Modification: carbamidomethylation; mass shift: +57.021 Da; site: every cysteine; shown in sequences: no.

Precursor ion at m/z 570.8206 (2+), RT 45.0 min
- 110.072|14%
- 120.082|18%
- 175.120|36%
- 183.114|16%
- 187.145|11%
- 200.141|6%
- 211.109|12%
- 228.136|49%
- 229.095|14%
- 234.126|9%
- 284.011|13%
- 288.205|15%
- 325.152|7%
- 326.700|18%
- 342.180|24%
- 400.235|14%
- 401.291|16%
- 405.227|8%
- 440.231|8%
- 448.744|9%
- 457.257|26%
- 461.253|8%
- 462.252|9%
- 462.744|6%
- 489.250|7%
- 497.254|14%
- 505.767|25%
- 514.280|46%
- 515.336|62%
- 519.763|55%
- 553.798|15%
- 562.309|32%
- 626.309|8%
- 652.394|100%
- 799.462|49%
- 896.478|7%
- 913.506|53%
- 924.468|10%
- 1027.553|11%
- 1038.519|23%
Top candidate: LNNFHNLLR
Confidence: 99%
Mods: none
Elemental formula: C51H81N17O13
Theoretical neutral mass: 1139.6200 Da
Precursor mass error: +5.8 ppm
Bonds covered: 8 of 8
Protein match: Short transient receptor potential channel 4-associated protein (TRPC4AP, Q8TEL6)
Observed mass: 1139.627 Da
Order not fixed by the main ion series: none
Annotated peaks:
- 110.072|14% <H immonium>
- 120.082|18% <F immonium>
- 175.120|36% <y1+>
- 183.114|16% <unknown>
- 187.145|11% <unknown>
- 200.141|6% <a2+>
- 211.109|12% <b2-NH3+>
- 228.136|49% <b2+>
- 229.095|14% <internal NN>
- 234.126|9% <unknown>
- 284.011|13% <unknown>
- 288.205|15% <y2+>
- 325.152|7% <b3-NH3+>
- 326.700|18% <y5++>
- 342.180|24% <b3+>
- 400.235|14% <y6++>
- 401.291|16% <y3+>
- 405.227|8% <unknown>
- 440.231|8% <unknown>
- 448.744|9% <y7-NH3++>
- 457.257|26% <y7++>
- 461.253|8% <a4+>
- 462.252|9% <unknown>
- 462.744|6% <unknown>
- 489.250|7% <b4+>
- 497.254|14% <unknown>
- 505.767|25% <y8-NH3++>
- 514.280|46% <y8++>
- 515.336|62% <y4+>
- 519.763|55% <unknown>
- 553.798|15% <unknown>
- 562.309|32% <p-NH3++>
- 626.309|8% <b5+>
- 652.394|100% <y5+>
- 799.462|49% <y6+>
- 896.478|7% <y7-NH3+>
- 913.506|53% <y7+>
- 924.468|10% <unknown>
- 1027.553|11% <y8+>
- 1038.519|23% <unknown>

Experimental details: Organism: Homo sapiens. The spectra were recorded with HCD fragmentation.